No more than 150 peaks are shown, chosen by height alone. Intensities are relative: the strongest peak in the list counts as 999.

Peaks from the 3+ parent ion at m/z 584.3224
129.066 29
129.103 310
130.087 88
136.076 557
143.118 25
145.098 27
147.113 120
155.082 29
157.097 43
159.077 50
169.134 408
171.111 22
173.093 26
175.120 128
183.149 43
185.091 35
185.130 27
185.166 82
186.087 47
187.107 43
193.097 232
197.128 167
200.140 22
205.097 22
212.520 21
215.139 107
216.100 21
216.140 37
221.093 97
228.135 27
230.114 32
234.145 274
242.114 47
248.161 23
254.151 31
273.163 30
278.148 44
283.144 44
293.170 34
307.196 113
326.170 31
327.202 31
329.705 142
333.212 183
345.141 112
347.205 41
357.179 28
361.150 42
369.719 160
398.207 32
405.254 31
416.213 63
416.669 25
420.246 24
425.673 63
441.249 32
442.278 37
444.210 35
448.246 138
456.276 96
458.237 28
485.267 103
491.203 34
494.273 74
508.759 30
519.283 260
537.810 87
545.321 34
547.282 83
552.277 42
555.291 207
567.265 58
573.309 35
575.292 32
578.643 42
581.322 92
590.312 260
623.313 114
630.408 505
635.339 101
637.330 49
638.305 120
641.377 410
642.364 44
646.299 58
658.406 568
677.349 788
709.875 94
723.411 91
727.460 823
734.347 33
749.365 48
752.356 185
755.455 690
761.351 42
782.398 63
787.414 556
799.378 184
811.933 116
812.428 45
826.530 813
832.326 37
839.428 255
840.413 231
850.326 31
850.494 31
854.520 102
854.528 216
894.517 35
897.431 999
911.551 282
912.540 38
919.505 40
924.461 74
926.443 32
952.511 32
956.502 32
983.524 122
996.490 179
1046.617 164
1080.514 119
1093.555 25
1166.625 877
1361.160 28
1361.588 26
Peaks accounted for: y1 147.113; y2 234.145; y3 333.212; y4 448.246; y5 519.283; y6 590.312; y7 677.349; y8 840.413; y9 897.431; y10 996.490; y11 1093.555; y11++ 547.282; y15++ 811.933; b4 545.321; b4++ 273.163; b5 658.406; b5++ 329.705; b6 755.455; b7 854.528; b8 911.551; b8++ 456.276; b9++ 537.810; b10++ 581.322; b13++ 709.875; y1-H2O 129.103; y1-NH3 130.087; b5-NH3 641.377; b6-NH3++ 369.719; b8-NH3 894.517; a5 630.408; a6 727.460; a7 826.530; precursor-NH3+++ 578.643; VG internal 157.097; SA internal 159.077; PV-CO internal 169.134; VS internal 187.107; GY-CO internal 193.097; PV internal 197.128; GY internal 221.093; SAA internal 230.114; PVG internal 254.151; SAAD internal 345.141; AADV internal 357.179; imm(Y) 136.076; y15++ isotope 812.428
Ranked matches: {"KYRPIPVGYSAADVSK": "99%"}
Theoretical neutral mass: 1749.9414 Da; Precursor error: +2.3 ppm; Matched intensity: 65%; Cleavages seen: 13 of 15; Protein: 1,3-beta-glucanosyltransferase (SMACR_00788, A0A8S9A0L5); Location: 190-205; Species: Sordaria macrospora

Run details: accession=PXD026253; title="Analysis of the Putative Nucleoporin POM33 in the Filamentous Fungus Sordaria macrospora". The sample comes from Sordaria macrospora. Mycelium grown 3 d in liquid BMM; anti-TagRFP-T immunoprecipitation on Protein G Dynabeads; SDS-PAGE, lanes cut into 4 pieces, tryptic in-gel digestion, C18 StageTips; nanoLC C18 94 min gradient, Q Exactive HF, top10 HCD DDA; MaxQuant LFQ. Conditions of this sample: material: mycelium; medium: biomalt maize medium (BMM), liquid; time: 3 days growth; extract: anti-TagRFP-T pulldown, in-gel tryptic digest. Protease used: trypsin. Data acquired on Q Exactive HF. Fragment m/z values are singly charged equivalents where a charge could be assigned, and as recorded otherwise.